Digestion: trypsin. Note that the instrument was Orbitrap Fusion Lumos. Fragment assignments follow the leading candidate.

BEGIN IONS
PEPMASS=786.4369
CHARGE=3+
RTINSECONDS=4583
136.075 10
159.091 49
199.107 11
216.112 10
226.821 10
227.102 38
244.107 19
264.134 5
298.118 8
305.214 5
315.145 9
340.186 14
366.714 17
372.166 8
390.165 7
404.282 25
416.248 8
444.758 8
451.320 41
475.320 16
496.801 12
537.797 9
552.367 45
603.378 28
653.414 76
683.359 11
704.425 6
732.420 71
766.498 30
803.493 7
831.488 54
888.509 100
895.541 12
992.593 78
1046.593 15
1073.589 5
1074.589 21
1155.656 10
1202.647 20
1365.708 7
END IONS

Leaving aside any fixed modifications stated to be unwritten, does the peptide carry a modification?
Yes, namely a TMTpro tag on the N-terminus and a TMTpro tag on K15.

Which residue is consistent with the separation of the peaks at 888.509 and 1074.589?
Gap of 186.080 observed, consistent with residue mass 186.079 for tryptophan (W).

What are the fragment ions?
| m/z | ion |
|---|---|
| 451.320 | y1 |
| 552.367 | y2 |
| 653.414 | y3 |
| 766.498 | y4 |
| 895.541 | y5 |
| 992.593 | y6 |
| 496.801 | y6++ |
| 1155.656 | y7 |
| 404.282 | b1 |
| 475.320 | b2 |
| 603.378 | b3 |
| 732.420 | b4 |
| 831.488 | b5 |
| 888.509 | b6 |
| 1074.589 | b7 |
| 1202.647 | b8 |
| 1365.708 | b9 |
| 704.425 | a4 |
| 803.493 | a5 |
| 1046.593 | a7 |
| 199.107 | int PE-CO |
| 216.112 | int GW-CO |
| 227.102 | int PE |
| 244.107 | int GW |
| 315.145 | int WQ |
| 340.186 | int PEI |
| 372.166 | int GWQ |
| 390.165 | int YPE |
| 136.075 | imm(Y) |
| 159.091 | imm(W) |
| 305.214 | intact tag |

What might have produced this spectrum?
(+304.21)-VAQEVGWQYPEITTK(+304.21), probability 99%

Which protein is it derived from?
3-isopropylmalate dehydrogenase (leuB, Q6MNJ0), residues 184 to 198.

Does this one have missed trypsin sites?
None.

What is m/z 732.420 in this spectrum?
The m/z 732.420 peak is b4, meaning the first 4 residues (VAQE), charge 1+.